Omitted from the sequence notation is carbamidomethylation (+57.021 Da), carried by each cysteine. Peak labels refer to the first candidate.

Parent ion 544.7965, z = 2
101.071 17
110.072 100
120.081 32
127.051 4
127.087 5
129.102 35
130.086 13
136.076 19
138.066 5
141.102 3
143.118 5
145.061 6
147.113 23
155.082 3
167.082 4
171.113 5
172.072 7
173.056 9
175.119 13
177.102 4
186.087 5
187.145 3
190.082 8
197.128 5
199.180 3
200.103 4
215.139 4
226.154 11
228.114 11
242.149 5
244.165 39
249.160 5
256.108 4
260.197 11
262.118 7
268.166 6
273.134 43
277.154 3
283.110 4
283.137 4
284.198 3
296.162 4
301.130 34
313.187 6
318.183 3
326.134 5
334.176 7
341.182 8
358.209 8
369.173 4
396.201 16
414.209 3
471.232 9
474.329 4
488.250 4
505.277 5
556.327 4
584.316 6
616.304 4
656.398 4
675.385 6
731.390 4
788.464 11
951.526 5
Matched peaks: 147.113 y1, 244.165 y2, 358.209 y3, 505.277 y4, 675.385 y6, 788.464 y7, 951.526 y8, 301.130 b2, 414.209 b3, 471.232 b4, 584.316 b5, 731.390 b6, 129.102 y1-18, 130.086 y1-17, 226.154 y2-18, 341.182 y3-17, 488.250 y4-17, 396.201 b3-18, 273.134 a2, 556.327 a5, 143.118 int(IG-28), 171.113 int(IG), 249.160 int(YI-28), 262.118 int(FN), 277.154 int(YI), 284.198 int(IGI), 318.183 int(GIF), 334.176 int(YIG), 110.072 immonium H, 120.081 immonium F, 136.076 immonium Y
Best match: HYIGIFNPK
Estimated probability: 99%
Molecular formula: C53H77N13O12
Intensity explained: 72%
Observed mass: 1087.578 Da

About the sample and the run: The sample is from Neurospora crassa. Recorded for this sample: strain: FGSC 2489; genotype: wild type; medium: Vogel's salts, pre-grown on 2% sucrose; treatment: glucomannodextrins; dose: 2 mM; time: 2 minute. The peptides come from proteins digested with trypsin. The instrument was Q Exactive.